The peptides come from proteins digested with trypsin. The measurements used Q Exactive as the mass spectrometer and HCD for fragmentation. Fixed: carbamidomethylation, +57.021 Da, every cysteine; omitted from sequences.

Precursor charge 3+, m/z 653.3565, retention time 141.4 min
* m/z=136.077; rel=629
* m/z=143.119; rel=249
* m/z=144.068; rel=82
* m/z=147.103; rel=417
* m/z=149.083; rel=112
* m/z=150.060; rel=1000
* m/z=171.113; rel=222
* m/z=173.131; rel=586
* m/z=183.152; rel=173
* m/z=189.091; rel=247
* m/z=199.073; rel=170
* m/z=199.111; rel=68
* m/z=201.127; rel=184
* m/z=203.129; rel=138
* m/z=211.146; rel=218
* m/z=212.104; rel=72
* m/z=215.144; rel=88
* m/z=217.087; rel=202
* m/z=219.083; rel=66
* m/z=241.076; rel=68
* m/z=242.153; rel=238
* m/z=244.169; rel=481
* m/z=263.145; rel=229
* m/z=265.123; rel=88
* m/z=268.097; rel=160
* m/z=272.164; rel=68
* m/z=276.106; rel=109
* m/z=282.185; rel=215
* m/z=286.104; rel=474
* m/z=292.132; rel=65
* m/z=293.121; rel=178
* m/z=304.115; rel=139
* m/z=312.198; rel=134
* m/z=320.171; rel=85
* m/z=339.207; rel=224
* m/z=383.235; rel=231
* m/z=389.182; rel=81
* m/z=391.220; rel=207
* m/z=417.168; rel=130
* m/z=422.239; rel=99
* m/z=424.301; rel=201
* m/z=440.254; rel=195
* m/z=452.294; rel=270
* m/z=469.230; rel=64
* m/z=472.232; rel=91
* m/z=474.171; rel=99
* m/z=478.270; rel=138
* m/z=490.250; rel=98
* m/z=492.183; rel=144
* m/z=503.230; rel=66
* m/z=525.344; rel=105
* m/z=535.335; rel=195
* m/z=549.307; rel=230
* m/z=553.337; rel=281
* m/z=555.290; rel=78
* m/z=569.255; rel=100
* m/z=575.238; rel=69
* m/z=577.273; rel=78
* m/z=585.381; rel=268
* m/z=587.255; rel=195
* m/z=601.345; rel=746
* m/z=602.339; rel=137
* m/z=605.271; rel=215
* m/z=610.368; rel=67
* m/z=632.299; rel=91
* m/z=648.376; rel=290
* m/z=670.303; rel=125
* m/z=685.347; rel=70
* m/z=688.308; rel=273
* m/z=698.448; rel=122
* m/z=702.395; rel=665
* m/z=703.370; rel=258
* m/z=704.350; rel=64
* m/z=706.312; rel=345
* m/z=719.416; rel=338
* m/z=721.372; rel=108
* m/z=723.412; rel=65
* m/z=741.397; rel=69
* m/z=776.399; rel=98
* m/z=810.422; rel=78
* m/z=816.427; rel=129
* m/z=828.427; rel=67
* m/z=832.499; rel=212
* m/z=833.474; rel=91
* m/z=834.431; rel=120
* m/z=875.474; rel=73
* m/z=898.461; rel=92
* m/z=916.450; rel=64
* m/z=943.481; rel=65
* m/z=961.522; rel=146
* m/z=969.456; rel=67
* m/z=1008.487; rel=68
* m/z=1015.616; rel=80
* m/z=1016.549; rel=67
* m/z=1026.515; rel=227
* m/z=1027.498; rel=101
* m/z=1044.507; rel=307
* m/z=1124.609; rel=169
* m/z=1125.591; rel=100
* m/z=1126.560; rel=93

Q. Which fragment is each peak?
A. y2 (244.169), y4 (478.270), y5 (549.307), y6 (648.376), y7 (719.416), y8 (832.499), y10 (1124.609), b2 (201.127), b9 (834.431), b11 (1126.560), y7-NH3 (702.395), b9-H2O (816.427), a2 (173.131), int(AVA) (242.153), imm. Y (136.077)

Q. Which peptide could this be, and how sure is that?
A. TVGGTAYAIYELAVASFPK (confident)

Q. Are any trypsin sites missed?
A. None.

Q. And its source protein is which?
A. Cytochrome c oxidase subunit 7A2, mitochondrial (COX7A2, P14406), residues 62 to 80.

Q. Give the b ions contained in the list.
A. b2, b9 and b11.